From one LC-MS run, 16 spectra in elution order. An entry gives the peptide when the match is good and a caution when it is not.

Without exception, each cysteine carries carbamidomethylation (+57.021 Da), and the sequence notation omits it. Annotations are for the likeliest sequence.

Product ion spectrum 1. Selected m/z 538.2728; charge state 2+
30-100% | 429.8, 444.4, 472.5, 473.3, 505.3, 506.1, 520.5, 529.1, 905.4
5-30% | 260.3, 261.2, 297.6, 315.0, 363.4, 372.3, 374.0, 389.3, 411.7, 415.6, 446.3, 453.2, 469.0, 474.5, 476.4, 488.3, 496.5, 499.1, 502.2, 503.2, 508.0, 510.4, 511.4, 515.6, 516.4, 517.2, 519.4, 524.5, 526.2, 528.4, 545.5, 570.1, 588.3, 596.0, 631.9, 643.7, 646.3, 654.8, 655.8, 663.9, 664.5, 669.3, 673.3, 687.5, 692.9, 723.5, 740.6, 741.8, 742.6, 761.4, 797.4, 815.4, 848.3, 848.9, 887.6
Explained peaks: none
Assignment: no peptide assigned

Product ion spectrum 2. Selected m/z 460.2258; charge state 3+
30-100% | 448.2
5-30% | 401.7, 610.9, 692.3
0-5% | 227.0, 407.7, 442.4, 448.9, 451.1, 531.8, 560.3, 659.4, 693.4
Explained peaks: 560.3 is y10^2+, 610.9 is y11^2+, 407.7 is y11^3+, 448.2 is b5, 401.7 is y11-18^3+
Assignment: ASTGMTPSDKIDR
Confidence: 90%
Other contenders: n/a
Calculated monoisotopic mass: 1377.6558 Da
Precursor mass error: -0.2 ppm
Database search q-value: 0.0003
Order not fixed by the main ion series: A1-S2, G4-M5, T6-R13

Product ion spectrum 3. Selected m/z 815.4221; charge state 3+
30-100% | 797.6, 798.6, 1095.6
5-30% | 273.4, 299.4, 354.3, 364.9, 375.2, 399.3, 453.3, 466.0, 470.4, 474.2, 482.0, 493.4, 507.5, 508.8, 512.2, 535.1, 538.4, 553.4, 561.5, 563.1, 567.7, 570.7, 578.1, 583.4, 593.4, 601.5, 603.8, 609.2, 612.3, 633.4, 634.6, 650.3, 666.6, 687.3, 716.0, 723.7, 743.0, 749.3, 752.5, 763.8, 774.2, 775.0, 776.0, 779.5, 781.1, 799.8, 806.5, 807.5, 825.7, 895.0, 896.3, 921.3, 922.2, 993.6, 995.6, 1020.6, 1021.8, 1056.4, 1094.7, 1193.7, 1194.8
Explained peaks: none
Assignment: no reliable match

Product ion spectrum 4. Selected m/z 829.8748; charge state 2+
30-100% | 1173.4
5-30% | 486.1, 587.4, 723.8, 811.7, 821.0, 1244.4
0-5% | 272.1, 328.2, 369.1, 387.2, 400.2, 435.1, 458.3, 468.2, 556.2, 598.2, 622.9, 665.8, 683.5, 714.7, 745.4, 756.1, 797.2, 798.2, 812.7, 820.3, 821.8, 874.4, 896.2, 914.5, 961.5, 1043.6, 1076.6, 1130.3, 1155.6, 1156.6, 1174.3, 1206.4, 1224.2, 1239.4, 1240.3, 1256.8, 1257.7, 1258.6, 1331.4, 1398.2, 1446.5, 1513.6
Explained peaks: none
Assignment: no peptide assigned

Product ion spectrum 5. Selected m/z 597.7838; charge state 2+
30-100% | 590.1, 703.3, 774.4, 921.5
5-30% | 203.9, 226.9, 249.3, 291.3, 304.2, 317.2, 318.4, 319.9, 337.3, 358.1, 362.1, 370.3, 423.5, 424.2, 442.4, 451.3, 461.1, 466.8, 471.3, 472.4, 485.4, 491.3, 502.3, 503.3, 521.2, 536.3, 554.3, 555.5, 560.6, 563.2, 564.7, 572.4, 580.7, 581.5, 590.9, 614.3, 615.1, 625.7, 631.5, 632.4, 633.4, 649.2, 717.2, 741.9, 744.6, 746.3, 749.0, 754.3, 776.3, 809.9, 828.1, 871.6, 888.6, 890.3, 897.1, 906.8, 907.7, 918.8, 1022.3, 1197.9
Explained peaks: 317.2 is y3, 502.3 is y5, 631.5 is y6, 744.6 is y7, 304.2 is b3, 451.3 is b4, 370.3 is y4-18, 485.4 is y5-17, 614.3 is y6-17
Assignment: MGDFIENAAAR
Confidence: 80%
Other contenders: anything else (20%)

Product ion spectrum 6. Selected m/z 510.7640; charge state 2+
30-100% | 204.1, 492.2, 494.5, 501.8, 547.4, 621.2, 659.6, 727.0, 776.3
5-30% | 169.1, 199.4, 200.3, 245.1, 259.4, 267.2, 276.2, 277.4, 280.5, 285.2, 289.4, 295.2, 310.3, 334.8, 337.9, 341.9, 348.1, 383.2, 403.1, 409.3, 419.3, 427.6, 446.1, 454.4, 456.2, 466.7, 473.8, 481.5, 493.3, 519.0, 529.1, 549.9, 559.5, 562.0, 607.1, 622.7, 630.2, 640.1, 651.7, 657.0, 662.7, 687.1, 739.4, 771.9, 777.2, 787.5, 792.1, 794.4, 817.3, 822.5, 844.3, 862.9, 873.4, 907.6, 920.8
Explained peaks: 204.1 is y2, 547.4 is y5, 776.3 is y7, 907.6 is y8, 454.4 is y8^2+, 245.1 is b2, 817.3 is b7, 285.2 is y3-18, 456.2 is b4-18, 501.8 is parent-18^2+, 777.2 is y7 M+1
Assignment: IMNDPFVGK
Confidence: 80%
Other contenders: anything else (20%)

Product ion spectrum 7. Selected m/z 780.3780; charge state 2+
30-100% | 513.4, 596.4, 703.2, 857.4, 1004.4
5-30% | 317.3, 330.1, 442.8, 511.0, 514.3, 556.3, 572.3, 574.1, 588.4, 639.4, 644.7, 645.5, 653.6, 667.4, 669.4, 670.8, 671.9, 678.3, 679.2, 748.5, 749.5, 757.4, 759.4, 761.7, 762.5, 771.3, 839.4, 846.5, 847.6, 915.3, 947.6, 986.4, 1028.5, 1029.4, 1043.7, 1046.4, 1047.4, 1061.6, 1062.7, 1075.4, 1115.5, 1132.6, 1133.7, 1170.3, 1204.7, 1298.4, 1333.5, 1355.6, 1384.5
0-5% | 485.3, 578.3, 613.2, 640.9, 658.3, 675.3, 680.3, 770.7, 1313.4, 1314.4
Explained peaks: none
Assignment: no peptide assigned

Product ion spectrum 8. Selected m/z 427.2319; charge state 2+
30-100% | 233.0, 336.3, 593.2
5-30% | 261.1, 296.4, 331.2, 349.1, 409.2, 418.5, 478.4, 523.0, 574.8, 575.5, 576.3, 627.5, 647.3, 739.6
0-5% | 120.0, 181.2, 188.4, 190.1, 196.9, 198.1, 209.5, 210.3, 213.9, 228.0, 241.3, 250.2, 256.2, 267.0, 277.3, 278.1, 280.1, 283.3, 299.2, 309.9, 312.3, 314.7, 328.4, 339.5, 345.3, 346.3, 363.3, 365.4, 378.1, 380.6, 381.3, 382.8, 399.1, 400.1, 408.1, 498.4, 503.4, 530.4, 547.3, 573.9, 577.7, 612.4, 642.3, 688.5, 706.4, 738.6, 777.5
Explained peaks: 331.2 is y3, 593.2 is y5, 706.4 is y6, 261.1 is b2, 256.2 is y2-18, 233.0 is a2, 418.5 is parent-18^2+
Assignment: FIDFGVR
Confidence: 60%
Other contenders: anything else (40%)

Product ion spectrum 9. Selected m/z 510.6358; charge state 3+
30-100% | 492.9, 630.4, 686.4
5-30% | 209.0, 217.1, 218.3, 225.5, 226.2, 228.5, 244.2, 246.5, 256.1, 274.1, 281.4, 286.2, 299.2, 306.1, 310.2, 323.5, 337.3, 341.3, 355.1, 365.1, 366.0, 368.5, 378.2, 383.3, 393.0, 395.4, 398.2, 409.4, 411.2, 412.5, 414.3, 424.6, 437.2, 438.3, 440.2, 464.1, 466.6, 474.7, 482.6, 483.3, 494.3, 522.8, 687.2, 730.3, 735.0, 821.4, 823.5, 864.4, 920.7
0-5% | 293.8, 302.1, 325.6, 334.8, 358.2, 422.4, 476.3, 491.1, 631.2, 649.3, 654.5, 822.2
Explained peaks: none
Assignment: no peptide assigned

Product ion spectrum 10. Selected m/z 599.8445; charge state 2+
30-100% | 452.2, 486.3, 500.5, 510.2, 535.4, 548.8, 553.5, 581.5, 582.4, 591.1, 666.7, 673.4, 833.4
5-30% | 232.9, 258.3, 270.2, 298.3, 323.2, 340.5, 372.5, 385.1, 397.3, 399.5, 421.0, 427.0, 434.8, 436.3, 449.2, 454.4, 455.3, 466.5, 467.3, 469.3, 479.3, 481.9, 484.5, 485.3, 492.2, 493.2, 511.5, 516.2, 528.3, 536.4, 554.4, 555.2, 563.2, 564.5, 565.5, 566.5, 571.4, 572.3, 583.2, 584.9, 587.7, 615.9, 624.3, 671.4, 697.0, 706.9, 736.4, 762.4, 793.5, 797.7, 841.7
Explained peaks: none
Assignment: not identified

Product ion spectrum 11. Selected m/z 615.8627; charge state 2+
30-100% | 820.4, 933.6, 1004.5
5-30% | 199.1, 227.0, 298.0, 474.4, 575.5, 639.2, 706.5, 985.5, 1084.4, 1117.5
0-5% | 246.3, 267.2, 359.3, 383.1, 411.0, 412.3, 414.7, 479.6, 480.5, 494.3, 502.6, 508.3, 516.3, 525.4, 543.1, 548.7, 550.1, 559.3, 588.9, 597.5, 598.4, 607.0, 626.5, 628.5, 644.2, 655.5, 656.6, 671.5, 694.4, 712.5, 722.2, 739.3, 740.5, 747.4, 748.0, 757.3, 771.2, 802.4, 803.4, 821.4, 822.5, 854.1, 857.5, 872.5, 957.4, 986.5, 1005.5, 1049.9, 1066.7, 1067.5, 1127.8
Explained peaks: none
Assignment: unassigned

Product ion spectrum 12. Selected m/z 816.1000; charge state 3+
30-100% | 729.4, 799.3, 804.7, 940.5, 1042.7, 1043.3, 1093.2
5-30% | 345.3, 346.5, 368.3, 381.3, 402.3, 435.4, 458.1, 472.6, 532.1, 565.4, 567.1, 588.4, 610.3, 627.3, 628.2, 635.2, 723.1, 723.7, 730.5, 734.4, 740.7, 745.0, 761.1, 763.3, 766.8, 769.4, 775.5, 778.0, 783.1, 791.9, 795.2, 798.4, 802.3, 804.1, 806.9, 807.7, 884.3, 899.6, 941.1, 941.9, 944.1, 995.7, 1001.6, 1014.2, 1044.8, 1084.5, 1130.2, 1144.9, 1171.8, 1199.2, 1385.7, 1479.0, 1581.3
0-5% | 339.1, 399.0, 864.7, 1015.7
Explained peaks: 402.3 is y3, 940.5 is y17^2+, 1042.7 is y19^2+, 1093.2 is y20^2+, 729.4 is y20^3+, 567.1 is b5, 795.2 is b7, 345.3 is b3-18, 1014.2 is y18^2+ or b19-18^2+
Assignment: NFTGFNNAPVVIGDDKILENIR
Confidence: 85%
Other contenders: anything else (15%)
Calculated monoisotopic mass: 2445.2652 Da
Precursor mass error: +5.3 ppm
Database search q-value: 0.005
Protein's organism: Acetobacterium wieringae
Order not fixed by the main ion series: N1-F2, G4-F5, A8-E19, N20-R22

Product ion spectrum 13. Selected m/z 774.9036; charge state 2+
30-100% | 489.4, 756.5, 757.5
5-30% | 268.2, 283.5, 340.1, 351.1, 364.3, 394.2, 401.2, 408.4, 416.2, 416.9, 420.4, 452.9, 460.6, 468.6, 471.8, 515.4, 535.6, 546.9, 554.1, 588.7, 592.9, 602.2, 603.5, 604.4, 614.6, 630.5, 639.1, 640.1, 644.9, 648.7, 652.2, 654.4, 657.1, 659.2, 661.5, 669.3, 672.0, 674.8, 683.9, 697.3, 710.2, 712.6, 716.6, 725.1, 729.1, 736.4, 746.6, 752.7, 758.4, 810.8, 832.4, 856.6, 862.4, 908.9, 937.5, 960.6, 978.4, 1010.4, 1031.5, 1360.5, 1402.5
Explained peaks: none
Assignment: no reliable match

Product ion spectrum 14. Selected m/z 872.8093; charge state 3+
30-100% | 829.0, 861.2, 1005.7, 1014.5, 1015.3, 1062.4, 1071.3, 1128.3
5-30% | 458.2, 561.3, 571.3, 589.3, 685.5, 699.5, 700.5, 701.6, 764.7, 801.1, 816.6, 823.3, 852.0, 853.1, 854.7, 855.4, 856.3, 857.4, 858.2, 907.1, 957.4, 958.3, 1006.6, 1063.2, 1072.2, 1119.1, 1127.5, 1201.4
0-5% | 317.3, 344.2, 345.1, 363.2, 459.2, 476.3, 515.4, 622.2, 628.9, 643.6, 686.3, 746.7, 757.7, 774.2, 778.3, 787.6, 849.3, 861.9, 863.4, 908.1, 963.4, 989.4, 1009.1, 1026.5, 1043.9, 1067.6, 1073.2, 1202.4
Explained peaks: 515.4 is y5, 907.1 is y16^2+, 957.4 is y17^2+, 1014.5 is y18^2+, 1071.3 is y19^2+, 1127.5 is y20^2+, 1201.4 is y21^2+, 363.2 is b4, 476.3 is b5, 589.3 is b6, 1005.7 is y18-18^2+, 458.2 is b5-18, 571.3 is b6-18, 685.5 is b7-18, 857.4 is y15^2+ or b16-18^2+, 1119.1 is y20-17^2+ or y20-18^2+, 459.2 is b5-18 M+1
Assignment: GGTFLLNTVWDVAELDEKLPASLK
Confidence: 90%
Other contenders: n/a
Calculated monoisotopic mass: 2615.3847 Da
Precursor mass error: +8.2 ppm
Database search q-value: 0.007
Protein's organism: Acetobacterium wieringae
Order not fixed by the main ion series: G1-T3, V9-L19, P20-K24

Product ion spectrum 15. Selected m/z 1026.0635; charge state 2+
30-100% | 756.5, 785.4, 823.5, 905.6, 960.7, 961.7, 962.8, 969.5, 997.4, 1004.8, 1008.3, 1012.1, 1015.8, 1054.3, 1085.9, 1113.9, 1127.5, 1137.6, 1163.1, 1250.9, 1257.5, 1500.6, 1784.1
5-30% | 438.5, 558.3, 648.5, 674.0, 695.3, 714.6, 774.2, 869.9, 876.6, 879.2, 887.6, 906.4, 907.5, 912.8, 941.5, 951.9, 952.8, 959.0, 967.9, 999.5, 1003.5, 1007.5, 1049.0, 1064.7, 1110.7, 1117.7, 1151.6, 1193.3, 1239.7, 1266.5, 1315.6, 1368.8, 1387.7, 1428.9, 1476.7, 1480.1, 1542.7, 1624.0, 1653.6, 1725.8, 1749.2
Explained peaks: none
Assignment: no confident match

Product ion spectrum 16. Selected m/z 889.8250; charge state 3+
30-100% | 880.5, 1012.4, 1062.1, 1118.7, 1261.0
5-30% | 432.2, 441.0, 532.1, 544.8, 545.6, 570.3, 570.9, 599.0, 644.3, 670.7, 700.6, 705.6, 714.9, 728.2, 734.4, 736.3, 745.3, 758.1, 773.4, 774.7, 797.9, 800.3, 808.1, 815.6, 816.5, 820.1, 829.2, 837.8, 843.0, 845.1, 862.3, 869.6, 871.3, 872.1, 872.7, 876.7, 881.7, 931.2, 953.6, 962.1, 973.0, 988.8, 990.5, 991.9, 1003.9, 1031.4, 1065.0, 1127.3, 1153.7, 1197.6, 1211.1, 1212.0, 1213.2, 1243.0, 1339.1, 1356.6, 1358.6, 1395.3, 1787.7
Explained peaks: 570.3 is y5, 880.5 is y8, 441.0 is y8^2+, 570.9 is y10^2+, 1197.6 is y11, 705.6 is y13^2+, 962.1 is y18^2+, 1012.4 is y19^2+, 1062.1 is y20^2+, 1118.7 is y21^2+, 1211.1 is y23^2+, 432.2 is b4, 644.3 is b6, 745.3 is b7, 816.5 is b8, 931.2 is b9, 736.3 is b14^2+, 837.8 is b16^2+, 1787.7 is b17, 1261.0 is b24^2+, 728.2 is b7-17, 881.7 is y8 M+1
Assignment: DMNAIVTADTILVLGM[Oxidation]LPVNNPIVK
Confidence: 99%
Other contenders: n/a
Calculated monoisotopic mass: 2666.4387 Da
Precursor mass error: +5.4 ppm
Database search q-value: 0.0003
Order not fixed by the main ion series: D1-M2, N3-A4, T10-L12, V13-L14, P18-N20, N21-V24

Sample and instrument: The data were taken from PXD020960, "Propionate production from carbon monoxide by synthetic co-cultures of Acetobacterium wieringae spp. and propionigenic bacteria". The study's record names Acetobacterium wieringae and Anaerotignum neopropionicum DSM 3847. Experimental condition: strain: Acetobacterium wieringae strain JM + Anaerotignum neopropionicum DSM 3847; material: cell pellet; treatment: carbon monoxide with 20 mM acetate; medium: basal medium with 1 mM formate, 0.1 g/L yeast extract, 20 mM acetate, CO/N2/CO2 (50:30:20) headspace; time: day 4; extract: SDS lysate, in-gel trypsin digest; fraction: gel slice 1. Digestion protease: trypsin. The instrument in this experiment was LTQ Orbitrap; ions were fragmented by CID. The fragment scans are low resolution (about ±0.5 m/z).